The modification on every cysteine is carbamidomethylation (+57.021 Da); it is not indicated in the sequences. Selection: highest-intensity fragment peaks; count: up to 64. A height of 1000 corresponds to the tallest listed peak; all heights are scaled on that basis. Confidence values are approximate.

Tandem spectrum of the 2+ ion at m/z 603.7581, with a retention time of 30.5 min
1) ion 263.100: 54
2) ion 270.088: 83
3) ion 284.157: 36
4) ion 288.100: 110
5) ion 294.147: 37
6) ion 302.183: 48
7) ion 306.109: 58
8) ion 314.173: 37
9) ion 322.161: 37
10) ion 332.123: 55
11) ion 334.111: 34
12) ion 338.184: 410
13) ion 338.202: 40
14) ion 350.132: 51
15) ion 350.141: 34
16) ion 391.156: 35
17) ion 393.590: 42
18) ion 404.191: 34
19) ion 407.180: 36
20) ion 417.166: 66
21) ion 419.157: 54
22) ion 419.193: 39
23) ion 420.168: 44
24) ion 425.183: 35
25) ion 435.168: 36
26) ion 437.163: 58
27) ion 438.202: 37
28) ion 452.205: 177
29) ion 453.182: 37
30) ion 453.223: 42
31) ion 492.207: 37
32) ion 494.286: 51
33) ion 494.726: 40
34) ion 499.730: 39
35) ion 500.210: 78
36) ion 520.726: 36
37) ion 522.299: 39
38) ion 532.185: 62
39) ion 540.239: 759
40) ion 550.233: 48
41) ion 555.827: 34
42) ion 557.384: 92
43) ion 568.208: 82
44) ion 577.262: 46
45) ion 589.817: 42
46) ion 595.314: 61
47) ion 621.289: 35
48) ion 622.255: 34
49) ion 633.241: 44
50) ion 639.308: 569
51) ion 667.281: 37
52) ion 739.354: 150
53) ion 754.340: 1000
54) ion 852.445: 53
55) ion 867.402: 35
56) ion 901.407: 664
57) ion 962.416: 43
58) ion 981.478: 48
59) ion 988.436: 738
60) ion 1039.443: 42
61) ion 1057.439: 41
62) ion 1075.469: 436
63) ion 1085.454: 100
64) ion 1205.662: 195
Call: MSSFDVSDYR, 0.99
Modified residues: none | Chemical formula: C51H75N13O19S | Calculated mass: 1205.5023 Da | Explained intensity: 66% | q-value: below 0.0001 | Protein: Antibiotic biosynthesis monooxygenase family protein (CCNA_00194, A0A0H3C5D2) | Neutral mass: 1205.502 Da | Order not shown by the fragments: S7-D8, Y9-R10
Assignments:
1) ion 263.100: 54 "none"
2) ion 270.088: 83 "none"
3) ion 284.157: 36 "none"
4) ion 288.100: 110 "b3-H2O"
5) ion 294.147: 37 "none"
6) ion 302.183: 48 "none"
7) ion 306.109: 58 "b3"
8) ion 314.173: 37 "none"
9) ion 322.161: 37 "none"
10) ion 332.123: 55 "none"
11) ion 334.111: 34 "none"
12) ion 338.184: 410 "y2"
13) ion 338.202: 40 "none"
14) ion 350.132: 51 "none"
15) ion 350.141: 34 "none"
16) ion 391.156: 35 "none"
17) ion 393.590: 42 "none"
18) ion 404.191: 34 "none"
19) ion 407.180: 36 "none"
20) ion 417.166: 66 "internal-DVSD"
21) ion 419.157: 54 "none"
22) ion 419.193: 39 "none"
23) ion 420.168: 44 "none"
24) ion 425.183: 35 "a4"
25) ion 435.168: 36 "b4-H2O"
26) ion 437.163: 58 "none"
27) ion 438.202: 37 "none"
28) ion 452.205: 177 "none"
29) ion 453.182: 37 "b4"
30) ion 453.223: 42 "none"
31) ion 492.207: 37 "none"
32) ion 494.286: 51 "none"
33) ion 494.726: 40 "y8 2+"
34) ion 499.730: 39 "none"
35) ion 500.210: 78 "none"
36) ion 520.726: 36 "none"
37) ion 522.299: 39 "none"
38) ion 532.185: 62 "none"
39) ion 540.239: 759 "y4"
40) ion 550.233: 48 "none"
41) ion 555.827: 34 "none"
42) ion 557.384: 92 "none"
43) ion 568.208: 82 "b5"
44) ion 577.262: 46 "none"
45) ion 589.817: 42 "none"
46) ion 595.314: 61 "none"
47) ion 621.289: 35 "y5-H2O"
48) ion 622.255: 34 "none"
49) ion 633.241: 44 "none"
50) ion 639.308: 569 "y5"
51) ion 667.281: 37 "b6"
52) ion 739.354: 150 "none"
53) ion 754.340: 1000 "y6"
54) ion 852.445: 53 "none"
55) ion 867.402: 35 "none"
56) ion 901.407: 664 "y7"
57) ion 962.416: 43 "none"
58) ion 981.478: 48 "none"
59) ion 988.436: 738 "y8"
60) ion 1039.443: 42 "none"
61) ion 1057.439: 41 "none"
62) ion 1075.469: 436 "y9"
63) ion 1085.454: 100 "none"
64) ion 1205.662: 195 "none"

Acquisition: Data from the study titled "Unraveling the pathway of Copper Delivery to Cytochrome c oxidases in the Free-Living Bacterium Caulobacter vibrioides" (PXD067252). The analysed material came from Caulobacter vibrioides NA1000. Recorded for this sample: strain: NA1000; material: whole cells. Protein digestion was performed with trypsin. The instrument in this experiment was timsTOF Pro.